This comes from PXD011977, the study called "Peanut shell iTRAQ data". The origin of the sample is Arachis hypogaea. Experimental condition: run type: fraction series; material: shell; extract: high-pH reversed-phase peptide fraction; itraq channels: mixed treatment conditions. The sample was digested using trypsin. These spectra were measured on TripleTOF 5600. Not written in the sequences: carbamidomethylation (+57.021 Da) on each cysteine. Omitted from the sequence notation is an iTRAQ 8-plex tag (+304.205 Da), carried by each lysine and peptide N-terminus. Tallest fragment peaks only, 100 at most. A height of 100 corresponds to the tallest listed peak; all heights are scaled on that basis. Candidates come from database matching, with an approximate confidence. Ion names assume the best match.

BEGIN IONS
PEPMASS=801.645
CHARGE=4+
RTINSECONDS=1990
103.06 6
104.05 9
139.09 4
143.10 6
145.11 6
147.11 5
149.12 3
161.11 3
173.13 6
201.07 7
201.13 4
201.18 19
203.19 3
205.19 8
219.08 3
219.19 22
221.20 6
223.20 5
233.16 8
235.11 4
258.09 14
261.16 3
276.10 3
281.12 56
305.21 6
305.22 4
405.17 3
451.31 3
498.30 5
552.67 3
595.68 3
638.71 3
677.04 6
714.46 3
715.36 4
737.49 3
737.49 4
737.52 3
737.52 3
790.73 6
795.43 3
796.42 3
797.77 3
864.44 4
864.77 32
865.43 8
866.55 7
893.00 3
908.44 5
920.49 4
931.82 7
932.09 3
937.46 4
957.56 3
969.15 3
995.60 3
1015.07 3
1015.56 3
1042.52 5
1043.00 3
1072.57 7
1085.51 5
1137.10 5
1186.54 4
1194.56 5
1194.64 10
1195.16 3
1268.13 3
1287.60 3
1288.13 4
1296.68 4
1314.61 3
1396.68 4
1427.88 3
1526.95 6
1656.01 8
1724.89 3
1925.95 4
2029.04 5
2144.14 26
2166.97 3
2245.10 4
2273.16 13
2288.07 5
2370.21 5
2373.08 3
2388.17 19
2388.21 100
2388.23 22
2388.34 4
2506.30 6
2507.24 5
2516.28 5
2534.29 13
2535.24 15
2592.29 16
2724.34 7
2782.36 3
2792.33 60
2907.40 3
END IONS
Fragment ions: y2 +FD (281.12); b1 +K (737.52); b2 +E (866.55); b3 +E (995.60); b3++ (498.30); b4 +K (1427.88); b4++ (714.46); b5 +V (1526.95); b6 +E (1656.01); b6+++ (552.67); b7+++ +E (595.68); b8++ +E (957.56); b8+++ (638.71); b9++ +D (1015.07); b9+++ (677.04); b10 +D (2144.14); b10++ (1072.57); b11 +E (2273.16); b11++ (1137.10); b12 +D (2388.23); b13 +F (2535.24); b13++ (1268.13); b14 +G (2592.29); b14++ (1296.68); b14+++ (864.77); b15+++ +M (908.44); b16+++ +S (937.46); b12-H2O (2370.21); b14-NH3++ (1288.13); b16-H2O (2792.33); b16-H2O++ (1396.68); int. MS (219.08); Imm-M (104.05); tag ion (305.21)
Assignment: KEEKVEEEDDEDFGMSLFD - near certain
Molecular formula: C118[13C]21H215N30[15N]3O50S
Monoisotopic mass: 3202.5632 Da
Bonds covered: 17 of 18
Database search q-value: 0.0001
Protein: 60S acidic ribosomal protein P3 (Ahy_A10g050391, A0A445B993)
Residues: 102-120